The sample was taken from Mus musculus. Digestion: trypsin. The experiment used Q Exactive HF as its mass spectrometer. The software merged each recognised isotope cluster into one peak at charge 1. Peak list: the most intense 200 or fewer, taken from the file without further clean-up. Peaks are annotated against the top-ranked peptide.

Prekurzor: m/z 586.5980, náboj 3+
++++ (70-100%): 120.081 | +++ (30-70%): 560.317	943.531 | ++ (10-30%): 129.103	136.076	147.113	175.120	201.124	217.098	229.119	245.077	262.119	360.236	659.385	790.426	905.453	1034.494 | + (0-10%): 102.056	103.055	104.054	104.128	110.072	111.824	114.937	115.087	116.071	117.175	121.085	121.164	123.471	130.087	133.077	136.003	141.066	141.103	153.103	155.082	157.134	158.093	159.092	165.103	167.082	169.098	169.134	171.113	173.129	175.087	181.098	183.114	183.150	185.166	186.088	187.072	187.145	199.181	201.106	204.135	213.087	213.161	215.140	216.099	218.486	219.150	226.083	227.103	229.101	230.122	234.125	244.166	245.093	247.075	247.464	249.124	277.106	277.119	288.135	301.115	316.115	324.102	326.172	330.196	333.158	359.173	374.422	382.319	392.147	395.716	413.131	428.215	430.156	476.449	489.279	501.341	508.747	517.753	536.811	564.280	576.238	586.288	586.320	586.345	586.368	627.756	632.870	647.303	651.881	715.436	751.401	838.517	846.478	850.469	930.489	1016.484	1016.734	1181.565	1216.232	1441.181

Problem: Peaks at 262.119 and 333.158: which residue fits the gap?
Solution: It works out to 71.039, which fits alanine (A) (residue mass 71.037).

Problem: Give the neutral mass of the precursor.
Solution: 1756.772 Da. Working: subtract the proton mass 1.00728 from the m/z, then multiply by 3.

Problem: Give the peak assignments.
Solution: 175.120 y1 +R, 360.236 y2 +K(+57.02), 489.279 y3 +E, 560.317 y4 +A, 659.385 y5 +V, 330.196 y5^2, 790.426 y6 +M, 395.716 y6^2, 905.453 y7 +D, 1034.494 y8 +E, 517.753 y8^2, 1181.565 y9 +F, 262.119 b2 +FN, 333.158 b3 +A, 158.093 y1-NH3, 1016.484 y8-H2O, 508.747 y8-H2O^2, 245.093 b2-NH3, 234.125 a2, 171.113 internal VA, 186.088 internal NA, 187.072 internal AD, 245.077 internal DE, 247.075 internal DM, 249.124 internal EF-CO, 277.119 internal EF, 301.115 internal NAD, 316.115 internal ADE, 392.147 internal DEF, 430.156 internal NADE, 102.056 imm. E, 104.054 imm. M, 120.081 imm. F, 121.085 imm. F iso1

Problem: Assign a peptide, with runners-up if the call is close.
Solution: FNADEFEDMVAEK(+57.02)R [strong, 90%]